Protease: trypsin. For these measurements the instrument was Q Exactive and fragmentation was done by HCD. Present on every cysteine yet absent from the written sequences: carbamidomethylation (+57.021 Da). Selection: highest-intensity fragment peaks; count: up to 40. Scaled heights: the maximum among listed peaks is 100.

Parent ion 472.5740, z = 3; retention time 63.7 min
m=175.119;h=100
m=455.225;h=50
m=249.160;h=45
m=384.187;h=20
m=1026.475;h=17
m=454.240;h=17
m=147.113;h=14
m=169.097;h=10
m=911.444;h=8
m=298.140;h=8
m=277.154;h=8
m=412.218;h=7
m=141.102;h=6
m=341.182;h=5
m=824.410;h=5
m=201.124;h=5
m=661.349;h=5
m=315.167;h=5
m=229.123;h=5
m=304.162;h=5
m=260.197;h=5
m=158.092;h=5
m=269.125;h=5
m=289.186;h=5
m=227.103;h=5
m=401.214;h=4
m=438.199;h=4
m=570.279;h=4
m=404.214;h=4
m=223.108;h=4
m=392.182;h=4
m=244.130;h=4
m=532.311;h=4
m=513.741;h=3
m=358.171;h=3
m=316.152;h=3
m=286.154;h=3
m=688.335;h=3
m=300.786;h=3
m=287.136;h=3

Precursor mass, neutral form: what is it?
The calculation (m/z − 1.00728) × 3 returns 1414.700 Da.

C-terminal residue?
K (lysine).

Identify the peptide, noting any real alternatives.
1) LYIDSYEKDAAK: 99%

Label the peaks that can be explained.
y1 +K 147.11; y3 +AA 289.19; y4 +D 404.21; y5 +K 532.31; y6 +E 661.35; y7 +Y 824.41; y8 +S 911.44; y9 +D 1026.48; y9^2 513.74; y10^2 +I 570.28; b2 +LY 277.15; y2-17 201.12; a2 249.16; internal IDS-18 298.14; internal KDA 315.17; internal IDS 316.15; internal YID 392.18

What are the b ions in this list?
b2.

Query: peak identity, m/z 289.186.
Peak at m/z 289.186, assigned y3: the last 3 residues (AAK), charge 1+.

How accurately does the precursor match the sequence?
The computed m/z is 472.5733; the error is therefore +1.5 ppm.

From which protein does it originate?
Phosphoglucomutase-1 (Pgm1, P38652), residues 516 to 527.